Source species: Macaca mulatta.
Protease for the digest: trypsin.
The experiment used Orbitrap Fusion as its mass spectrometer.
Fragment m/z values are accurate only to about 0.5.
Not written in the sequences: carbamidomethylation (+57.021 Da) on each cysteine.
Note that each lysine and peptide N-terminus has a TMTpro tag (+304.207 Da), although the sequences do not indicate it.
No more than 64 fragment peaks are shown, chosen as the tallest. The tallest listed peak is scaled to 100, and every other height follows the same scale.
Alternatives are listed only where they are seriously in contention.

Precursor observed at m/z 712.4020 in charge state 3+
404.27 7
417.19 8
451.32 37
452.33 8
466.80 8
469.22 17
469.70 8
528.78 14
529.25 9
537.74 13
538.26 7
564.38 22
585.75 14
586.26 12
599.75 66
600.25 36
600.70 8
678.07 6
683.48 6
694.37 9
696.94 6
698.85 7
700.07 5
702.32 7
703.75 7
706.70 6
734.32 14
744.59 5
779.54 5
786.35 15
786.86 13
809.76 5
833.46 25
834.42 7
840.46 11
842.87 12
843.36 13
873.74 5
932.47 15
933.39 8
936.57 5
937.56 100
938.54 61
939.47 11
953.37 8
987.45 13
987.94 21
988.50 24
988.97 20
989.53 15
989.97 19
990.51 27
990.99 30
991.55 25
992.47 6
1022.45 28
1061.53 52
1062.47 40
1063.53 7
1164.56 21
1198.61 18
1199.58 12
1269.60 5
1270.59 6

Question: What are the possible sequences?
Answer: PNSMVVEHPEFLK
Reliability: 0.99
Other contenders: -

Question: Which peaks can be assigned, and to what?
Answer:
  451.32 y1
  452.33 y1+i
  466.80 b6^2
  528.78 y6-H2O^2
  537.74 y6^2
  564.38 y2
  586.26 b3-NH3
  599.75 b8^2
  734.32 b4
  786.35 b11^2
  833.46 b5
  834.42 b5+i
  840.46 y4
  843.36 b12^2
  932.47 b6
  933.39 b6+i
  937.56 y5
  938.54 y5+i
  1061.53 b7
  1062.47 b7+i
  1198.61 b8
  1199.58 b8+i

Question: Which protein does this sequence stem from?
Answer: Gelsolin (GSN, F7HP21), residues 76 to 88; number of other genes with the same peptide: 1.

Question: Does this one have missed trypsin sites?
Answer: Missed sites: 0.

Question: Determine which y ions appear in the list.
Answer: y1, y2, y4, y5 and y6.

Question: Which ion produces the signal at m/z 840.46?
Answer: m/z 840.46 corresponds to y4, i.e. the last 4 residues (EFLK), charge 1+.